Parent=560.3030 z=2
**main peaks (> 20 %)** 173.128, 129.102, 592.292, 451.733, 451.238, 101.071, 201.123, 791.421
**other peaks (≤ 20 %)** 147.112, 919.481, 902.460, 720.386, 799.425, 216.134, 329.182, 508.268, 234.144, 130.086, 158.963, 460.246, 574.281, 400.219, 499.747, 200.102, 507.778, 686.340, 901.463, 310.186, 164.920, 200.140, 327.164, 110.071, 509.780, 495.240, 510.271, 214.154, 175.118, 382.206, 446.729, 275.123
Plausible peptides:
* TVQAKPSSSSK (confident)
Modified residues: none; Elemental formula: C46H82N14O18; Bond coverage: 9 of 10; Taxon: Homo sapiens
Matched peaks: 173.128 (a2), 129.102 (y1-H2O), 592.292 (y6), 451.733 (y9-NH3(2+)), 451.238 (y9-H2O(2+)), 101.071 (immonium Q), 201.123 (b2), 791.421 (y8), 147.112 (y1), 919.481 (y9), 902.460 (y9-NH3), 720.386 (y7), 799.425 (b8), 216.134 (y2-H2O), 329.182 (b3), 234.144 (y2), 130.086 (y1-NH3), 460.246 (y9(2+)), 574.281 (y6-H2O), 400.219 (b4), 200.102 (int(QA)), 901.463 (y9-H2O), 200.140 (int(AK)), 509.780 (y10(2+)), 495.240 (y5), 382.206 (b4-H2O)

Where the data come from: Taxonomy: Homo sapiens. Sample conditions: run type: fraction series; strain: MHCC97H; material: cells; health: hepatocellular carcinoma; method: Q Exactive, data-dependent LC-MS/MS. Which fragmentation method? HCD.